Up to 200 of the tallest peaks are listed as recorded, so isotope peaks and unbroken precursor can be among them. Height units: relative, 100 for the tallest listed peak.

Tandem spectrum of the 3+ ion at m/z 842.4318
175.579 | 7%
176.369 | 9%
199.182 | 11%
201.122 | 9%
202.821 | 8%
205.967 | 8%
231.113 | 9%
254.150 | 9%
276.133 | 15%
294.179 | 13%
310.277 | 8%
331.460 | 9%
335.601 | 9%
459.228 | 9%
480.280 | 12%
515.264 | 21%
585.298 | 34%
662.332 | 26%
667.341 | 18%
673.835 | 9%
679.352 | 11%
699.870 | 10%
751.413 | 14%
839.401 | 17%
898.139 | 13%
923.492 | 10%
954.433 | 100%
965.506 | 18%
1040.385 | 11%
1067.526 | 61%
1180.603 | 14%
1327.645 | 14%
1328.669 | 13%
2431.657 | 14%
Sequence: VVNNSAVPAAFQFLIDC[+57.0215]AQSVFK [90%]
Modifications: carbamidomethylation on C17 | Theoretical neutral mass: 2524.2784 Da | Intensity explained: 64% | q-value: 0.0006 | Neutral mass: 2524.274 Da | Order not fixed by the main ion series: V1-A6, V7-A10, F11-Q12, C17-Q19, S20-V21, F22-K23
Ion assignments:
m/z 294.179: y2
m/z 480.280: y4
m/z 839.401: y7
m/z 954.433: y8
m/z 1067.526: y9
m/z 1180.603: y10
m/z 1327.645: y11
m/z 585.298: b6
m/z 923.492: b10
m/z 667.341: b7-17
m/z 1328.669: b13-17
m/z 276.133: int FQ
m/z 515.264: int PAAFQ
m/z 662.332: int PAAFQF

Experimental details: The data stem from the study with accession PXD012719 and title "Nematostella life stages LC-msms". This sample is of Nematostella vectensis origin. Enzyme used for proteolysis: trypsin. Instrument used: Q Exactive. Peaks come from MaxQuant's processed lists, in which most multiply charged fragments are given as 1+.